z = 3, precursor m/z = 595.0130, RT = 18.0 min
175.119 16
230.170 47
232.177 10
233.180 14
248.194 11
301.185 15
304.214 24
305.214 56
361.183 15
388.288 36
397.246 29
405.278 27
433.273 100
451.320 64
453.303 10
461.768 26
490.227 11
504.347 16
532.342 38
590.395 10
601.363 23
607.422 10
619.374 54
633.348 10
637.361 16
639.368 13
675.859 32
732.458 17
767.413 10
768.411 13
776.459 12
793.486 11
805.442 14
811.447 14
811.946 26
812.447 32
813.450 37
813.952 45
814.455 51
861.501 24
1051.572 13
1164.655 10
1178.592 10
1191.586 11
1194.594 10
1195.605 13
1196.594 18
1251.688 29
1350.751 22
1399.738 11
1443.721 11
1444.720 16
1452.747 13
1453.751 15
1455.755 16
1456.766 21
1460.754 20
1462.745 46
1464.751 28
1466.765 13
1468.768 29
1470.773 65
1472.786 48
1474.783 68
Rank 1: (tmtpro)-QVSIEEGERK(tmtpro)
Reliability: very high, 99%
PTMs: a TMTpro tag on the N-terminus and a TMTpro tag on K10
Precursor error: +2.2 ppm
Matched intensity: 38%
Cleavages seen: 8 of 9
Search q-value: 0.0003
Neutral mass: 1782.017 Da
Order taken from the database: G7-E8
Labelled peaks: y2²⁺ 304.214 | cleaved tag 305.214 | y4²⁺ 397.246 | a1 405.278 | b1 433.273 | y1 451.320 | y5²⁺ 461.768 | a2 504.347 | b2 532.342 | y2-NH3 590.395 | b3-H2O 601.363 | y2 607.422 | b3 619.374 | b4 732.458 | y4-NH3 776.459 | y4 793.486 | b5 861.501 | y6 1051.572 | y7 1164.655 | y8 1251.688 | y9 1350.751

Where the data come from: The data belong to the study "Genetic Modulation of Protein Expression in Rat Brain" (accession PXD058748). Taxon: Rattus norvegicus. Cleavage enzyme: trypsin. Mass spectrometer: Orbitrap Fusion. Fragmentation method: HCD.